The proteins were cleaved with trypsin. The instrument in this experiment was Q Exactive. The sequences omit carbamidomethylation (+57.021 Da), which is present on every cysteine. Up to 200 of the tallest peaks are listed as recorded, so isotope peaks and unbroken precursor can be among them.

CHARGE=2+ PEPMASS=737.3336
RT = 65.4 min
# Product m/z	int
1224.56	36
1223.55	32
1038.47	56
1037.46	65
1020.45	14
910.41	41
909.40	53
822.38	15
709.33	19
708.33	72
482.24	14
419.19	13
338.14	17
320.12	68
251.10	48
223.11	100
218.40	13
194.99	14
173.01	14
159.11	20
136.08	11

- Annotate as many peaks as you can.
  - 136.08: immonium Y
- 223.11: a2
- 251.10: b2
- 320.12: b3-H2O
- 338.14: b3
- 419.19: b4-H2O
- 482.24: y4
- 708.33: y6
- 709.33: y6 13C
- 822.38: y7
- 909.40: y8
- 910.41: y8 13C
- 1020.45: y9-NH3
- 1037.46: y9
- 1038.47: y9 13C
- 1223.55: y11

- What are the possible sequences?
  SYSVQSNPEGSRY
Confidence in the match: 99%

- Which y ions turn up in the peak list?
  y4, y6, y7, y8, y9 and y11.

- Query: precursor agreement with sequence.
  Referenced to the computed m/z of 737.3339, the error is -0.4 ppm.

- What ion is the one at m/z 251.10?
  The peak at m/z 251.10 is assigned to b2, which represents the first 2 residues (SY), charge 1+.

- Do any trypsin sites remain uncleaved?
  Missed after R12; count 1.